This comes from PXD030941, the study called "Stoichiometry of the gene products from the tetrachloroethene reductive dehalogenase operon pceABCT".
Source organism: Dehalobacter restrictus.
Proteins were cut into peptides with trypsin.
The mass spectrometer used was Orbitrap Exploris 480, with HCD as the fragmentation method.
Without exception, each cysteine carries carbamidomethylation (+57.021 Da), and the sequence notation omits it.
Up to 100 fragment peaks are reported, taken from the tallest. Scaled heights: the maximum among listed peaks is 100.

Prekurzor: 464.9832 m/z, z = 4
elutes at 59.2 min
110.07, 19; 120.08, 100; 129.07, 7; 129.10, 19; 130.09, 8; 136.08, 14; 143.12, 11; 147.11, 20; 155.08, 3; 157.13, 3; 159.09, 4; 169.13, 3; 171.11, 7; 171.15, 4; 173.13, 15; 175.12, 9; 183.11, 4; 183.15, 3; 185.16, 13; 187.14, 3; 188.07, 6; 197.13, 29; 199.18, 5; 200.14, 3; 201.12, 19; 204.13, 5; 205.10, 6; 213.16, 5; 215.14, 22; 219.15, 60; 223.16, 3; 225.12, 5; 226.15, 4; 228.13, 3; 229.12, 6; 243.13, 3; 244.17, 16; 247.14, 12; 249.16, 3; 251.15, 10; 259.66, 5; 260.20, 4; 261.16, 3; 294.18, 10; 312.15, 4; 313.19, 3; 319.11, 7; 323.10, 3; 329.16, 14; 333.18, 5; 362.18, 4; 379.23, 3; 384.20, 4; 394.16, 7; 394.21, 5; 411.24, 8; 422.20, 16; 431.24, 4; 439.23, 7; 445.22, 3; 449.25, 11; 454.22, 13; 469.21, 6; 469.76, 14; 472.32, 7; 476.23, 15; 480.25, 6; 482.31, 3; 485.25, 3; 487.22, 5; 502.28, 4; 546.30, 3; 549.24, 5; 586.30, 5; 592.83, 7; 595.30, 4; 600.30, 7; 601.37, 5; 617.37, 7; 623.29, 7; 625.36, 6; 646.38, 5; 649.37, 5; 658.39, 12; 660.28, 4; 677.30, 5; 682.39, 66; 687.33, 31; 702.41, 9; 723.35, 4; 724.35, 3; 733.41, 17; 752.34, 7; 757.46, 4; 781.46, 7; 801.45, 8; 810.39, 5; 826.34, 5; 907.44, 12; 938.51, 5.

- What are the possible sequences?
  1. RGDFFEVVPSHTFYR	very high, 99%

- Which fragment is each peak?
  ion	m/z
immonium H	110.07
immonium F	120.08
immonium Y	136.08
y1	175.12
b3	329.16
y5(2+)	362.18
y7-18(2+)	445.22
y7(2+)	454.22
b4	476.23
y3	485.25
internal HTFY	549.24
y4	586.30
a5	595.30
b5	623.29
y5	723.35
b6	752.34
y6	810.39
y7	907.44

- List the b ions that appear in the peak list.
  b3, b4, b5 and b6.

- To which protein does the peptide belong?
  Anthranilate synthase (GQ588_07245, A0A857DHQ5), residues 260 to 274.